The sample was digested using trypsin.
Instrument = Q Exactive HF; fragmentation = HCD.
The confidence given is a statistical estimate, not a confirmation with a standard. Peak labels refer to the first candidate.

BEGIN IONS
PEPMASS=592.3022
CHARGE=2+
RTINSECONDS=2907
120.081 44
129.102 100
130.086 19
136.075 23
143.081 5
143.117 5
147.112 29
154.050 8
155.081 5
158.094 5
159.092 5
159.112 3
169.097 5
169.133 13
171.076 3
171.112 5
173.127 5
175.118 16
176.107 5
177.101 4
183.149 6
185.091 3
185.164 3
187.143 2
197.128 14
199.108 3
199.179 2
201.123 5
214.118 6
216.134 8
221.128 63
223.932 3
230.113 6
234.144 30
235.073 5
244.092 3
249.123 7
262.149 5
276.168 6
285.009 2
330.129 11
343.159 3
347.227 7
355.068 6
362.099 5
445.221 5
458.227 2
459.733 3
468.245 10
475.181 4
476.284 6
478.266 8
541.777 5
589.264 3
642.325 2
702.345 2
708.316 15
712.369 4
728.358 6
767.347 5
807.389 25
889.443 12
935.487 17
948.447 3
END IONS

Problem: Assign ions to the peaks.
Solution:
m/z 147.11: y1
m/z 234.14: y2
m/z 347.23: y3
m/z 478.27: y4
m/z 708.32: y6
m/z 807.39: y7
m/z 935.49: y8
m/z 468.25: y8++
m/z 541.78: y9++
m/z 249.12: b2
m/z 476.28: b4
m/z 129.10: y1-H2O
m/z 130.09: y1-NH3
m/z 216.13: y2-H2O
m/z 459.73: y8-NH3++
m/z 221.13: a2
m/z 173.13: internal LS-CO
m/z 201.12: internal LS
m/z 276.17: internal FK
m/z 330.13: internal VDD
m/z 362.10: internal DDM
m/z 475.18: internal DDML
m/z 120.08: immonium F

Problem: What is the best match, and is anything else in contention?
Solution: TFKVDDMLSK (99%)

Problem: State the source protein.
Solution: Polycomb protein Suz12 (Suz12, Q80U70), residues 133 to 142.